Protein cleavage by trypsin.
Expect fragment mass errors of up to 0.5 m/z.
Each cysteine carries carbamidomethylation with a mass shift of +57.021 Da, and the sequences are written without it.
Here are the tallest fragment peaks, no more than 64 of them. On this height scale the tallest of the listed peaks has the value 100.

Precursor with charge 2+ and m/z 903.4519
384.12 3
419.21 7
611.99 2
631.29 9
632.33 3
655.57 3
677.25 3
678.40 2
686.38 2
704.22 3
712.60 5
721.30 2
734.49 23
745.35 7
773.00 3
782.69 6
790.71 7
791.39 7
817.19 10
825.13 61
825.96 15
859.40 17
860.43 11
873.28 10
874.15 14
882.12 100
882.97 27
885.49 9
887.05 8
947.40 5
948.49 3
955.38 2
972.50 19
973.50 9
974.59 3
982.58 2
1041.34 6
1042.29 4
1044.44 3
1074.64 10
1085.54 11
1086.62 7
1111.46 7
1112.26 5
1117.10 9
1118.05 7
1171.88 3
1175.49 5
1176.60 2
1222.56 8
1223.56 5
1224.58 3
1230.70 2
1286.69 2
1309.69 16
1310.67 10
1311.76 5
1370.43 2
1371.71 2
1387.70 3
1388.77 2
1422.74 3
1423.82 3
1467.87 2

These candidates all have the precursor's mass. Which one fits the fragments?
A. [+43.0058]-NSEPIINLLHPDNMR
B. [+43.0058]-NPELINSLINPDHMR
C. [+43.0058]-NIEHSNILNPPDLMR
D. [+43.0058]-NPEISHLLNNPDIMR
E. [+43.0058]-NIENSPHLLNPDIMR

D, which is [+43.0058]-NPEISHLLNNPDIMR.

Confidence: probable
Matched peaks: 384.12 b3+, 419.21 y3+, 611.99 y10++, 631.29 y5+, 632.33 y5+ isotope, 655.57 y11++, 704.22 b6-NH3+, 721.30 b6+, 745.35 y6+, 825.13 y14++, 859.40 y7+, 860.43 y7+ isotope, 947.40 b8+, 948.49 b8+ isotope, 955.38 y8-NH3+, 972.50 y8+, 973.50 y8+ isotope, 1044.44 b9-NH3+, 1085.54 y9+, 1086.62 y9+ isotope, 1175.49 b10+, 1176.60 b10+ isotope, 1222.56 y10+, 1223.56 y10+ isotope, 1309.69 y11+, 1310.67 y11+ isotope, 1387.70 b12+, 1388.77 b12+ isotope, 1422.74 y12+, 1423.82 y12+ isotope